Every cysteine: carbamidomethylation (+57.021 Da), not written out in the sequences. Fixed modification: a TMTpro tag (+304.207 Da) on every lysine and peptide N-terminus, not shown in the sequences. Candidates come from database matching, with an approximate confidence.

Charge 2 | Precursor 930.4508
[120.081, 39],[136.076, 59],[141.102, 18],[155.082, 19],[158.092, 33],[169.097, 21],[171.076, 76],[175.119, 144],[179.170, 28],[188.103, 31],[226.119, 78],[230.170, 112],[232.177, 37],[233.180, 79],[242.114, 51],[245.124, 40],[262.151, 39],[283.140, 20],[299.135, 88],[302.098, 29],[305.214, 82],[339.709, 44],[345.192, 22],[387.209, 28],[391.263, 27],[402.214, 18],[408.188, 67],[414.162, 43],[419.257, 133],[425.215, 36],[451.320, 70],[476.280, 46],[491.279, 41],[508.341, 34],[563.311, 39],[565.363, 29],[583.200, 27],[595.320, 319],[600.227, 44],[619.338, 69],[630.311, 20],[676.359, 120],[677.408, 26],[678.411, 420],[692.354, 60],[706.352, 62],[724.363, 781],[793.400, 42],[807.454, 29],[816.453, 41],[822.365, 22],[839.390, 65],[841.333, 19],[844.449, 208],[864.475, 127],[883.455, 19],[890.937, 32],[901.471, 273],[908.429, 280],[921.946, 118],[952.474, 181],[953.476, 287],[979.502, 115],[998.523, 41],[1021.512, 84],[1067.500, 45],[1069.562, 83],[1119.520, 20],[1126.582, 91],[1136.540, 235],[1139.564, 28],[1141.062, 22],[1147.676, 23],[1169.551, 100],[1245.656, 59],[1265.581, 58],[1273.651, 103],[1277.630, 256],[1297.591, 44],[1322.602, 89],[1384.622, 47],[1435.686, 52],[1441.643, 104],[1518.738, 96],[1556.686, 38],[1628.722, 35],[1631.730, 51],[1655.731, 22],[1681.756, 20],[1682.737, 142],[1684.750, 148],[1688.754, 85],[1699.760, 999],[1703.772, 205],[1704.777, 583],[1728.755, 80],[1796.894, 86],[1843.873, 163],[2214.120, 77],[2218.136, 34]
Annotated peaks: 136.08 -> immonium Y; 158.09 -> y1-NH3; 175.12 -> y1; 245.12 -> y2-NH3; 262.15 -> y2; 302.10 -> DEG internal; 305.21 -> intact tag; 391.26 -> a1; 408.19 -> y3-NH3; 419.26 -> b1; 425.22 -> y3; 476.28 -> b2; 563.31 -> b3; 595.32 -> y5; 692.35 -> b4; 706.35 -> y6-H2O; 724.36 -> y6; 793.40 -> b5; 822.37 -> y7-NH3; 839.39 -> y7; 908.43 -> b6; 921.95 -> p-NH3(2+); 952.47 -> y8; 1021.51 -> b7; 1067.50 -> y9; 1119.52 -> b8-NH3; 1136.54 -> b8; 1265.58 -> b9; 1297.59 -> y11; 1322.60 -> b10; 1384.62 -> y12; 1435.69 -> b11; 1441.64 -> y13
Possible identities:
- NGSETDIDEGLYSR, 99%
Modified residues: only the fixed ones | Chemical formula: C71[13C]7H123N19[15N]2O31 | Monoisotopic mass: 1858.8869 Da | Share of listed intensity explained: 35% | Bonds covered: 13 of 13 | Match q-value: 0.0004 | Protein: E1 ubiquitin-activating enzyme (UBA1, A0A9F5IFX0) | Position in protein: 44-57 | Species: Python bivittatus | Precursor neutral mass: 1858.887 Da | Order taken from the database: none

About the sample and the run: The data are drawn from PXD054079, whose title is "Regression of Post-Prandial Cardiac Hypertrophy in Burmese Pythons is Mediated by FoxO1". Sample from Python bivittatus. Sample details: material: heart ventricle tissue; mixed: pooled feeding timepoints (TMT multiplex). Proteins were cut into peptides with trypsin. Note that the instrument was Q Exactive HF-X. These are deconvoluted peaks, so an ion of higher charge, the precursor included, can appear at its 1+ m/z.